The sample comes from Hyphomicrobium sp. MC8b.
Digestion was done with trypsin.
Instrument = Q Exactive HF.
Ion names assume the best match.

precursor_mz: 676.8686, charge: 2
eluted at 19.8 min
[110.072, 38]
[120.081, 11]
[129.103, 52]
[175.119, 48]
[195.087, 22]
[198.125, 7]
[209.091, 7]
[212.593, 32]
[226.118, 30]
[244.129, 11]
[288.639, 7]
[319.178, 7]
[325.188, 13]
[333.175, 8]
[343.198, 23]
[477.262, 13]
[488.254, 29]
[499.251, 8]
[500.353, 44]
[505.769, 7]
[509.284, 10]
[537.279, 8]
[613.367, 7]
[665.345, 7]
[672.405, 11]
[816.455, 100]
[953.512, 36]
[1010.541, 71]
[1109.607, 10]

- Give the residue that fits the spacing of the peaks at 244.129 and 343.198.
  Observed 99.069, residue mass 99.068, matched to valine (V).

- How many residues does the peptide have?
  Its length is 13 residues.

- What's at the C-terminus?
  The residue is arginine (R).

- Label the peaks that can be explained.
  175.119 (y1 +R), 500.353 (y4 +LIV), 672.405 (y6 +GD), 816.455 (y8 +GS), 953.512 (y9 +H), 477.262 (y9++), 1010.541 (y10 +G), 505.769 (y10++), 1109.607 (y11 +V), 244.129 (b2 +DK), 343.198 (b3 +V), 537.279 (b5 +GH), 226.118 (b2-H2O), 325.188 (b3-H2O), 509.284 (a5), 195.087 (int. GH), 110.072 (imm(H))

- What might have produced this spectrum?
  DKVGHGSGDLIVR, probability 99%

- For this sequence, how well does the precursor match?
  With a calculated m/z of 676.8677, the error comes to +1.4 ppm.